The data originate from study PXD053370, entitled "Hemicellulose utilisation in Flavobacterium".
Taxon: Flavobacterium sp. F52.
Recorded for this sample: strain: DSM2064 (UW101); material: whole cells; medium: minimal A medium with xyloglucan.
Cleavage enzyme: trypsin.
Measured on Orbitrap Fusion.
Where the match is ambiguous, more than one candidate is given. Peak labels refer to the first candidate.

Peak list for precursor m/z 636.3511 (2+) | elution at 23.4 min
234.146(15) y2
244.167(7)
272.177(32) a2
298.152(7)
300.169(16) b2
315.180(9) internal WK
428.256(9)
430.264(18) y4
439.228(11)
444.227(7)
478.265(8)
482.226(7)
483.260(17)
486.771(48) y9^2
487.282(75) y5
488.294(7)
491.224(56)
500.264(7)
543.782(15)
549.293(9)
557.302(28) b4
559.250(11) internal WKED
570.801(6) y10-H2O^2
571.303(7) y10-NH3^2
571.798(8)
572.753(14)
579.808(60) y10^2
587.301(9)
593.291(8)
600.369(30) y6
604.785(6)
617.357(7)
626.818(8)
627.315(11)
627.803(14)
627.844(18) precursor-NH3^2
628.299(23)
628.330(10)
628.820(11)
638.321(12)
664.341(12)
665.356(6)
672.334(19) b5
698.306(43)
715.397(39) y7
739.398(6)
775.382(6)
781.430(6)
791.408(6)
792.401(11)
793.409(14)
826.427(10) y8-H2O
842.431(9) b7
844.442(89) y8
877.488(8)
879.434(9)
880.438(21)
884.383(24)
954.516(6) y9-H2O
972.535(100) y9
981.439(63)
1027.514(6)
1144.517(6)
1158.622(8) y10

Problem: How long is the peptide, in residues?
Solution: It contains 11 residues.

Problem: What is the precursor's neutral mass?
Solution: 1270.688 Da; that is (m/z − 1.00728) times 2.

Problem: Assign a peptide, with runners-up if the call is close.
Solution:
1. LWKEDIGPVSK: very strong
Likely interfering peptide: KYPWSGDYTR [z=2] - y3 439.228, y6 698.306, y7 884.383, y8 981.439